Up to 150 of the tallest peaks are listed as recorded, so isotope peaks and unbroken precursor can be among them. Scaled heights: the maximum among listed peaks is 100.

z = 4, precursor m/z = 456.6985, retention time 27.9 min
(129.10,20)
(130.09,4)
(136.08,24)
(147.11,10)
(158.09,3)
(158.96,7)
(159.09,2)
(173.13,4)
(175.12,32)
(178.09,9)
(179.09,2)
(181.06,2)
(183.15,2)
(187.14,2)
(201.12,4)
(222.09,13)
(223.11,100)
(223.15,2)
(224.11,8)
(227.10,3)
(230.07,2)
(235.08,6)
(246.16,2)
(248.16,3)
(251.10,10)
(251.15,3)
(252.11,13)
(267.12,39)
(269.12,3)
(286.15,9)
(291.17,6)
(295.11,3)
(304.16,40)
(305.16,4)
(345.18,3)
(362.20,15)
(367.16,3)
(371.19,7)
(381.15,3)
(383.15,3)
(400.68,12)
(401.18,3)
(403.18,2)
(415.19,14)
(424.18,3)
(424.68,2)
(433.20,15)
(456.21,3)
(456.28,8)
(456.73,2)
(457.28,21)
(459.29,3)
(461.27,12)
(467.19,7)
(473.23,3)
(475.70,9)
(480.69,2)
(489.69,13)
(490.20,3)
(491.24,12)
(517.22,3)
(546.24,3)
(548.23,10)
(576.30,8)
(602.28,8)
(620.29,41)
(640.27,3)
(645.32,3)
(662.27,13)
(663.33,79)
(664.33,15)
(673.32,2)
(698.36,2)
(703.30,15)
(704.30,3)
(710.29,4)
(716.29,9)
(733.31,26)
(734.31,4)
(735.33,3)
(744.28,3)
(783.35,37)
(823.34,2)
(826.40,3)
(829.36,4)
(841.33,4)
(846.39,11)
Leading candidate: MNHEQNSHIANDEER [99%]
Modifications: none
Intensity explained: 25%
Cleavages seen: 9 of 14
Protein: U1 SNP1-associating protein 1 (USA1, Q03714)
Position in protein: 246-260
Order not fixed by the main ion series: M1-H3, E4-S7
Ion assignments: 175.12 -> y1 +R, 304.16 -> y2 +E, 433.20 -> y3 +E, 548.23 -> y4 +D, 662.27 -> y5 +N, 733.31 -> y6 +A, 367.16 -> y6++, 846.39 -> y7 +I, 383.15 -> b3 +MNH, 841.33 -> b7, 489.69 -> b8++ +H, 546.24 -> b9++ +I, 158.09 -> y1-NH3, 286.15 -> y2-H2O, 415.19 -> y3-H2O, 716.29 -> y6-NH3, 829.36 -> y7-NH3, 480.69 -> b8-H2O++, 381.15 -> NHE internal, 305.16 -> y2 iso1, 490.20 -> b8++ iso1, 734.31 -> y6 iso1

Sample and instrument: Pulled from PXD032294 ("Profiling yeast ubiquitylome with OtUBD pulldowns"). The sample material stems from Saccharomyces cerevisiae. Digestion was done with trypsin. Instrument = Q Exactive.